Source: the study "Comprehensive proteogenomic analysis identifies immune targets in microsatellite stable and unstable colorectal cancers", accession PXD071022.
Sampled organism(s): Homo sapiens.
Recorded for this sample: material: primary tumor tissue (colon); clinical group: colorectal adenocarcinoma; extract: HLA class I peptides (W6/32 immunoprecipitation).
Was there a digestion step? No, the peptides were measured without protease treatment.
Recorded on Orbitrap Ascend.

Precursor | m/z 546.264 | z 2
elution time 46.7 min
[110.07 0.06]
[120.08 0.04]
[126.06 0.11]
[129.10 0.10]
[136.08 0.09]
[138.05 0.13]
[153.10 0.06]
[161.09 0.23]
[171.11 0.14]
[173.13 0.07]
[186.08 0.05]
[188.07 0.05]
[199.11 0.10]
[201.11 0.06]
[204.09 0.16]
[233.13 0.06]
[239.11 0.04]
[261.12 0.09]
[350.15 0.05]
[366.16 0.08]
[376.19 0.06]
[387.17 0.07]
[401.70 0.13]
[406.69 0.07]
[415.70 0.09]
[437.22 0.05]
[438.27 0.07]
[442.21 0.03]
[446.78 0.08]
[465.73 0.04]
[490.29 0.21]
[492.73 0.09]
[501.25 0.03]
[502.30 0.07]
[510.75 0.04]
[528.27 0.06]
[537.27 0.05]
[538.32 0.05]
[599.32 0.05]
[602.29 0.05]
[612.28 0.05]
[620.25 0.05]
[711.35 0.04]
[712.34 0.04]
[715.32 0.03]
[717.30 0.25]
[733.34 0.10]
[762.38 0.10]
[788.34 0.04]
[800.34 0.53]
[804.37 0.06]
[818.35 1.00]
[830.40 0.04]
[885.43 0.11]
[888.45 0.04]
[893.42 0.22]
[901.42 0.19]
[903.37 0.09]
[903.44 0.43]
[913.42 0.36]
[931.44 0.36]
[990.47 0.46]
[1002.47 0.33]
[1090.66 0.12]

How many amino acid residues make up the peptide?
Peptide length = 10 residues.

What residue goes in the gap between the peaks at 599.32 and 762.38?
With a residue mass of 163.06, tyrosine (Y) matches the gap of 163.06.

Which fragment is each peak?
161.09	y2
599.32	y6
762.38	y7
893.42	y8
990.47	y9
199.11	b2
366.16	b6^2
818.35	b7
931.44	b8
1002.47	b9
800.34	b7-H2O
913.42	b8-H2O
492.73	b9-H2O^2
171.11	a2
903.44	a8
239.11	TH internal
717.30	PMYTHS internal
110.07	immonium H
136.08	immonium Y

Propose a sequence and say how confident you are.
* TPMYTHSIAA (prob. 99%)

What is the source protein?
Probable E3 ubiquitin-protein ligase HECTD4 (HECTD4, Q9Y4D8), residues 3540 to 3549.